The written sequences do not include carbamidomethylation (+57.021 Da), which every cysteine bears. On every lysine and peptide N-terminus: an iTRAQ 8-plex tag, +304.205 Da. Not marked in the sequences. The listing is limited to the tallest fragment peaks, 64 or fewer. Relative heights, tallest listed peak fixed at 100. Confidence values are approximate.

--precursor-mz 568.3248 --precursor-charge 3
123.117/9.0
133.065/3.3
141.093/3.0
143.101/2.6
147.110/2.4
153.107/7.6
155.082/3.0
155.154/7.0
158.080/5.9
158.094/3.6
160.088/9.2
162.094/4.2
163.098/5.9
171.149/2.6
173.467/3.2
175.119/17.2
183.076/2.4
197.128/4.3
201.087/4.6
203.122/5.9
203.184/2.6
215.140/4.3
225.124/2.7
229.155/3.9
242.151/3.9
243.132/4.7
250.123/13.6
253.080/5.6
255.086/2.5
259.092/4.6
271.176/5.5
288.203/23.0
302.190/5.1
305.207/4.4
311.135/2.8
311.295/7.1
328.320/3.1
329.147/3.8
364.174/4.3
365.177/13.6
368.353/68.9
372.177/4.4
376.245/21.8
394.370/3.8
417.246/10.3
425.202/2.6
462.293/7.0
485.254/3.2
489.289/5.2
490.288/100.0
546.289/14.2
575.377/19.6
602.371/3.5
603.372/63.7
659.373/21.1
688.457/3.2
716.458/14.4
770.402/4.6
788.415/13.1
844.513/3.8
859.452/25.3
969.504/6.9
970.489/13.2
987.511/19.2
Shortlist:
#1 ANLLQAEIEELR, almost certain
PTMs: only the fixed ones
Molecular formula: C67[13C]7H127N20[15N]O24
Calculated mass: 1701.9568 Da
Precursor mass error: -2.5 ppm
Cleavages seen: 10 of 11
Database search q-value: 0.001
Residues the ladder does not order: A1-N2
Annotation: 490.288 b2, 603.372 b3, 859.452 y7, 288.203 y2, 659.373 y5, 575.377 a3, 987.511 y8, 175.119 y1, 716.458 b4, 546.289 y4, 970.489 y8-NH3, 788.415 y6, 417.246 y3, 462.293 a2, 969.504 y8-H2O, 271.176 y2-NH3, 243.132 internal EI, 770.402 y6-H2O, 259.092 internal EE, 201.087 internal AE, 372.177 internal EIE, 215.140 internal EI-CO, 242.151 internal LQ, 329.147 internal QAE, 844.513 b5, 158.094 y1-NH3, 485.254 y8-H2O++, 311.135 internal QAE-H2O, 225.124 internal EI-H2O, 183.076 internal AE-H2O

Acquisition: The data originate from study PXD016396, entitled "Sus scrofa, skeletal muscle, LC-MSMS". Sample species: Sus scrofa domesticus. The peptides result from digestion with trypsin. The peptide ions were fragmented by HCD; the mass spectrometer was Orbitrap Fusion.